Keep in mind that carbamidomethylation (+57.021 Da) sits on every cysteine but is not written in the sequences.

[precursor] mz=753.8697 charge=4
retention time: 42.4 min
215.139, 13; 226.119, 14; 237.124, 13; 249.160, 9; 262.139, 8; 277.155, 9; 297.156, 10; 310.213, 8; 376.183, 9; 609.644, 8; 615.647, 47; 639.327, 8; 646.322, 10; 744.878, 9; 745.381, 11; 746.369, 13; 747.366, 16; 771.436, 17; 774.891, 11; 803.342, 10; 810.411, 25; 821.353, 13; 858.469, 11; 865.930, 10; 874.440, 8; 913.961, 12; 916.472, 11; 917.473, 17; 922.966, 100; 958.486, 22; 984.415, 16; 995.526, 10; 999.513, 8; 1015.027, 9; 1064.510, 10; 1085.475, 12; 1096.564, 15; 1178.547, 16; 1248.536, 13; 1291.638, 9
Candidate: AMM(+15.99)EQTIYLAPQAISDHTHSPEAVLSR
Confidence in the match: low, 50%
Also possible: AM(+15.99)MEQTIYLAPQAISDHTHSPEAVLSR - low, 40%
Localization is not certain.
Observed mass: 3011.450 Da
Fragment matches under the best match: 922.966 is y17^2+ | 615.647 is y17^3+ | 810.411 is y15^2+ | 958.486 is y18^2+ | 771.436 is y7 | 984.415 is b8 | 226.119 is internal PQ | 215.139 is internal TI | 821.353 is b7 | 913.961 is y17-18^2+ | 858.469 is y8 | 774.891 is y14^2+ | 995.526 is y9 | 803.342 is b7-18 | 865.930 is y16-17^2+ | 297.156 is internal APQ | 1015.027 is y19^2+ | 277.155 is internal IY | 249.160 is internal IY-28 | 874.440 is y16^2+ | 639.327 is y18^3+

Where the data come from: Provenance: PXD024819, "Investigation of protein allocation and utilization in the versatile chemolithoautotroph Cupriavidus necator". The sample was obtained from Cupriavidus necator H16. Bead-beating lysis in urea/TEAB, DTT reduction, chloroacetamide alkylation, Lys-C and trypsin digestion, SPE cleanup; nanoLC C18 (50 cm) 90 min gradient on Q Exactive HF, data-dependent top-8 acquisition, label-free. Sample details: strain: H16 (DSM 428); genome: GCA_000009285.2; material: whole cells; setting: chemostat steady state; medium: minimal medium, ammonium limitation (fructose carbon source); dilution rate: 0.25 per hour. The sample was digested using trypsin. These are HCD spectra acquired on Q Exactive HF.